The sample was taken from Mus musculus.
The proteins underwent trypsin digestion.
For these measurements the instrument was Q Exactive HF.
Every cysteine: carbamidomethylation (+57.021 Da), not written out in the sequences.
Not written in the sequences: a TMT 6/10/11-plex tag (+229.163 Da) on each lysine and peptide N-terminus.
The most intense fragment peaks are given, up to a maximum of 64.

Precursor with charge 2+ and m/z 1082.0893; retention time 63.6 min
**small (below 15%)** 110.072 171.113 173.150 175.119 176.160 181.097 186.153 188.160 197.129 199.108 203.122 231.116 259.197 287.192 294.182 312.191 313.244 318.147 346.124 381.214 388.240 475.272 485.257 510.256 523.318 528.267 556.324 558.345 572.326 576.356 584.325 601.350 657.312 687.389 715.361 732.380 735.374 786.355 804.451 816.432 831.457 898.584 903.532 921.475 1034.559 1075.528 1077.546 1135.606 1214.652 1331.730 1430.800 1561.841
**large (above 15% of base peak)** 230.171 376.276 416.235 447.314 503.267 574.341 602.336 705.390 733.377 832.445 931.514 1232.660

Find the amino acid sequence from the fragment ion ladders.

The precursor sits at m/z 1082.0893 with charge 2+, so the neutral mass is 2162.164 Da.

y-ion ladder, read starting at the C-terminus, from H2O plus a proton (19.018):
y1 376.276: +357.258 = K(+229.16)
y2 447.314: +71.038 = A
y3 576.356: +129.042 = E
y ion 921.475: +345.119 = a gap that this step does not resolve
y ion 1034.559: +113.084 = L/I
y ion 1135.606: +101.047 = T
y ion 1232.660: +97.054 = P
y ion 1331.730: +99.070 = V
y ion 1430.800: +99.070 = V
y ion 1561.841: +131.041 = M
Step from the final y ion to the whole peptide (MH+): 601.33 = possibly W + W, after taking off the terminal +229.16

b series, read from the N-terminus, beginning at a proton (1.007):
b1 287.192: +286.185 = G with the terminal +229.16
b2 416.235: +129.043 = E
b3 503.267: +87.032 = S
b4 602.336: +99.069 = V
b5 733.377: +131.041 = M
b6 832.445: +99.068 = V
b7 931.514: +99.069 = V

So far the sequence reads GESVMVVPTL(345.119 Da)EAK, with masses in place of the unread parts. I and L are not distinguished.

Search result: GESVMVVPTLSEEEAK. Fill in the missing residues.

SEE accounts for the 345.119 gap (calc. 345.117).
The whole peptide comes to 2162.155 Da, against 2162.164 measured.

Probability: 99%
Explained peaks:
int(PT-CO)	171.113
int(PT-H2O)	181.097
int(VP)	197.129
int(PT)	199.108
int(VM-CO)	203.122
tag ion	230.171
int(VM)	231.116
a1	259.197
b1	287.192
int(PTL-H2O)	294.182
int(PTL)	312.191
int(SVM)	318.147
int(SEE)	346.124
y1	376.276
a2	388.240
b2	416.235
y2	447.314
a3	475.272
b3-H2O	485.257
b3	503.267
int(PTLSE)	528.267
y3-H2O	558.345
a4	574.341
y3	576.356
b4-H2O	584.325
b4	602.336
int(PTLSEE)	657.312
y4-H2O	687.389
b5-H2O	715.361
b5	733.377
a6	804.451
y5-H2O	816.432
b6	832.445
y6	921.475
b7	931.514
y7	1034.559
y8	1135.606
y9-H2O	1214.652
y9	1232.660
y10	1331.730
y11	1430.800
y12	1561.841